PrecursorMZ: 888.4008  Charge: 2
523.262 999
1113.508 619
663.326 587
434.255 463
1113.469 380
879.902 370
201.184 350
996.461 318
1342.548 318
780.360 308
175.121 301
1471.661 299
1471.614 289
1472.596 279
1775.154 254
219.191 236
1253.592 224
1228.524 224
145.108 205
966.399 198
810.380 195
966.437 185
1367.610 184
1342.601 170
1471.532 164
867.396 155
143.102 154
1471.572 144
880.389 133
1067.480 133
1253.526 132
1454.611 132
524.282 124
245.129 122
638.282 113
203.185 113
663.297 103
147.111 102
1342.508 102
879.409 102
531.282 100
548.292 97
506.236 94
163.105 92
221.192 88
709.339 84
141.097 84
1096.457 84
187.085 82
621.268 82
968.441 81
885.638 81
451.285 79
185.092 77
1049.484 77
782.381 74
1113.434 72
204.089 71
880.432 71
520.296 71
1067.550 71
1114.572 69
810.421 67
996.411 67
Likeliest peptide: [iTRAQ8plex]-ENDFGEAADNFSR (almost certain, 99%)
PTMs: an iTRAQ 8-plex tag on the N-terminus
Error: -11.0 ppm
Explained intensity: 52%
Observed mass: 1774.787 Da
Ions assigned:
523.262 999 y4
1113.508 619 y10
663.326 587 b3
434.255 463 b1
1113.469 380 unassigned
879.902 370 parent-NH3++
201.184 350 unassigned
996.461 318 b6
1342.548 318 y12
780.360 308 y7
175.121 301 y1
1471.661 299 unassigned
1471.614 289 unassigned
1472.596 279 unassigned
1775.154 254 unassigned
219.191 236 unassigned
1253.592 224 unassigned
1228.524 224 y11
145.108 205 unassigned
966.399 198 unassigned
810.380 195 b4
966.437 185 y9
1367.610 184 b10
1342.601 170 unassigned
1471.532 164 unassigned
867.396 155 unassigned
143.102 154 unassigned
1471.572 144 unassigned
880.389 133 unassigned
1067.480 133 b7
1253.526 132 unassigned
1454.611 132 unassigned
524.282 124 unassigned
245.129 122 y2-NH3
638.282 113 y5
203.185 113 unassigned
663.297 103 unassigned
147.111 102 unassigned
1342.508 102 unassigned
879.409 102 parent-H2O++
531.282 100 b2-NH3
548.292 97 b2
506.236 94 y4-NH3
163.105 92 unassigned
221.192 88 unassigned
709.339 84 y6
141.097 84 unassigned
1096.457 84 y10-NH3
187.085 82 unassigned
621.268 82 y5-NH3
968.441 81 unassigned
885.638 81 unassigned
451.285 79 unassigned
185.092 77 unassigned
1049.484 77 b7-H2O
782.381 74 unassigned
1113.434 72 unassigned
204.089 71 unassigned
880.432 71 unassigned
520.296 71 a2
1067.550 71 unassigned
1114.572 69 unassigned
810.421 67 unassigned
996.411 67 unassigned

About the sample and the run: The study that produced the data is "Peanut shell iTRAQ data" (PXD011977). organism=Arachis hypogaea. Sample conditions: run type: fraction series; material: shell; extract: high-pH reversed-phase peptide fraction; itraq channels: mixed treatment conditions. Protease: trypsin. The instrument used was TripleTOF 5600.